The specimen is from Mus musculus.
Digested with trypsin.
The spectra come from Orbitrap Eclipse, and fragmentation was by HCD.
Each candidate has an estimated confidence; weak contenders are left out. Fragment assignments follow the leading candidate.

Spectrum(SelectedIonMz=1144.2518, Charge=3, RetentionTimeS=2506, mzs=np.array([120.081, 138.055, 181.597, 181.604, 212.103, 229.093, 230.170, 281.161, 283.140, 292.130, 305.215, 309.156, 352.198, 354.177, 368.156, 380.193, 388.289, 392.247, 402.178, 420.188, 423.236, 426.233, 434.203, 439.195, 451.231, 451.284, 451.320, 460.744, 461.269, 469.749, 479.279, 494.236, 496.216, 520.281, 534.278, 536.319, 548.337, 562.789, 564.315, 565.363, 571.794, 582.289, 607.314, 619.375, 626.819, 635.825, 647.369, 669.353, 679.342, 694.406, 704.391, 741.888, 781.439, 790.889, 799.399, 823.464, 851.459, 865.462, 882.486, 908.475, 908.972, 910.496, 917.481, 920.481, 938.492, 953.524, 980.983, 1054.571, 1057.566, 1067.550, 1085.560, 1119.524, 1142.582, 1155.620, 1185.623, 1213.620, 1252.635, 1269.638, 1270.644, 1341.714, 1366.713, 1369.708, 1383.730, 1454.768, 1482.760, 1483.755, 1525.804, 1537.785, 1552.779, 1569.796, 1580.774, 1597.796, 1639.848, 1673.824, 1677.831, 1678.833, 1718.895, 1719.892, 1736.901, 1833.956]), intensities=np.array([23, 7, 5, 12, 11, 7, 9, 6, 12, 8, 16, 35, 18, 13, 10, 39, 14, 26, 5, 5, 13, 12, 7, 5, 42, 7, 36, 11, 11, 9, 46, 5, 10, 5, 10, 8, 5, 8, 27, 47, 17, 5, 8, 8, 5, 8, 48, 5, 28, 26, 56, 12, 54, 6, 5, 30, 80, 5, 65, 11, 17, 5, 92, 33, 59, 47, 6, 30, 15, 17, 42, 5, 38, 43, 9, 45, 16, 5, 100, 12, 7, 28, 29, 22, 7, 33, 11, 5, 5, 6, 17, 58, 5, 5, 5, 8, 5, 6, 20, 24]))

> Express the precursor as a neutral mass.
(m/z − 1.00728) × 3 = 3429.734 Da.

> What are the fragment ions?
120.081 immonium F; 212.103 int NP; 229.093 int NN; 283.140 int PNA; 292.130 int GFS; 305.215 intact tag; 309.156 int NPP; 354.177 int PNAA; 380.193 int PPNA; 392.247 b1; 439.195 int GFSF; 451.231 int PPNAA; 451.284 a2; 451.320 y1; 461.269 b2-H2O; 479.279 b2; 548.337 a3; 564.315 int PPNAAI; 565.363 y2; 582.289 int PNAAID; 619.375 a4; 626.819 y9-H2O 2+; 635.825 y9 2+; 647.369 b4; 694.406 y3; 704.391 b5; 781.439 y4; 823.464 a6; 851.459 b6; 865.462 y5-NH3; 882.486 y5; 908.475 y15-H2O 2+; 908.972 y15-NH3 2+; 910.496 a7; 917.481 y15 2+; 920.481 b7-H2O; 938.492 b7; 953.524 y6; 1054.571 y7; 1057.566 a8; 1067.550 b8-H2O; 1085.560 b8; 1142.582 b9; 1155.620 y8; 1185.623 a10; 1213.620 b10; 1252.635 b11-H2O; 1270.644 b11; 1341.714 a12; 1366.713 y10-NH3; 1369.708 b12; 1383.730 y10; 1454.768 y11; 1483.755 b13; 1525.804 y12; 1569.796 a14; 1580.774 b14-NH3; 1597.796 b14; 1639.848 y13; 1677.831 b15-NH3; 1678.833 b15-NH3 isotope; 1718.895 y14-H2O; 1719.892 y14-H2O isotope; 1736.901 y14; 1833.956 y15

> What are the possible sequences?
(tmtpro)-SSPAGFSFGAGVNNPPNAAIDTTATSENK(tmtpro) (0.99)